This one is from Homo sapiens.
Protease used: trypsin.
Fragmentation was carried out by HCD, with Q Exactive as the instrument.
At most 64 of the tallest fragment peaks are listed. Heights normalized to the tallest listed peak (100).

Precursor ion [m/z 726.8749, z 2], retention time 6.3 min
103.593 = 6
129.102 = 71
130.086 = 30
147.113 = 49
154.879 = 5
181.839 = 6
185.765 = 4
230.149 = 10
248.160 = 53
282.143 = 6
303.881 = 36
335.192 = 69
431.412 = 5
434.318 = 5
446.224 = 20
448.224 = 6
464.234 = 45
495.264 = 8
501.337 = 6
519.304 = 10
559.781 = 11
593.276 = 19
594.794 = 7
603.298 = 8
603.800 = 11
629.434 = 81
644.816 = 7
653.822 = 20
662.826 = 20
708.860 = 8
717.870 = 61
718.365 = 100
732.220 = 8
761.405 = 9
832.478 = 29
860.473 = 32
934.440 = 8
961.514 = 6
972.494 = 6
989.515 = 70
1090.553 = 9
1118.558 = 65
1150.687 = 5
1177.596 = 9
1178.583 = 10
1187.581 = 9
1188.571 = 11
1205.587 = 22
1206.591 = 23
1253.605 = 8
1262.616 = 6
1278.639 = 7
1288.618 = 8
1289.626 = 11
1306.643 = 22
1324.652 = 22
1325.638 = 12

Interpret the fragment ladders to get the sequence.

The precursor at m/z 726.8749 with charge 2+ has a neutral mass of 1451.735 Da.

y series (read from the C-terminus; start 19.018, water plus a proton):
y1 147.113: +128.095 = K
y2 248.160: +101.047 = T
y3 335.192: +87.032 = S
y4 464.234: +129.042 = E
y5 593.276: +129.042 = E
y? 934.440: +341.164 = a stretch of undetermined residues
y? 1090.553: +156.113 = R
y? 1253.605: +163.052 = Y
y? 1324.652: +71.047 = A
From the last y ion to the whole peptide (MH+): 128.09 = K

The b ions, taken from the N-terminus, build up from a proton (1.007):
b? 519.304: +518.297 = a stretch of undetermined residues
b? 761.405: +242.101 = a gap that may be N + Q (this step gives no order)
b? 860.473: +99.068 = V
b? 989.515: +129.042 = E
b? 1118.558: +129.043 = E
b? 1205.587: +87.029 = S
b? 1306.643: +101.056 = T
From the last b ion to the whole peptide (MH+ - H2O): 128.09 = K

From these steps alone: KAYR[gap 242.101]VEESTK.

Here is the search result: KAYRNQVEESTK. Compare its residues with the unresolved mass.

242.101 = NQ (calculated 242.102)
Peptide mass: 1451.737 Da (calculated).

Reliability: secure, 99%
Assigned peaks: 129.102 [y1-H2O], 130.086 [y1-NH3], 147.113 [y1], 230.149 [y2-H2O], 248.160 [y2], 335.192 [y3], 446.224 [y4-H2O], 464.234 [y4], 495.264 [b8++], 519.304 [b4], 559.781 [b9++], 593.276 [y5], 603.298 [b10++], 603.800 [b10++ M+1], 644.816 [b11-H2O++], 653.822 [b11++], 662.826 [y11++], 717.870 [p-H2O++], 718.365 [p-NH3++], 761.405 [b6], 832.478 [a7], 860.473 [b7], 934.440 [y8], 961.514 [a8], 972.494 [b8-NH3], 989.515 [b8], 1090.553 [y9], 1118.558 [b9], 1177.596 [a10], 1187.581 [b10-H2O], 1188.571 [b10-NH3], 1205.587 [b10], 1206.591 [b10 M+1], 1253.605 [y10], 1278.639 [a11], 1288.618 [b11-H2O], 1289.626 [b11-H2O M+1], 1306.643 [b11], 1324.652 [y11]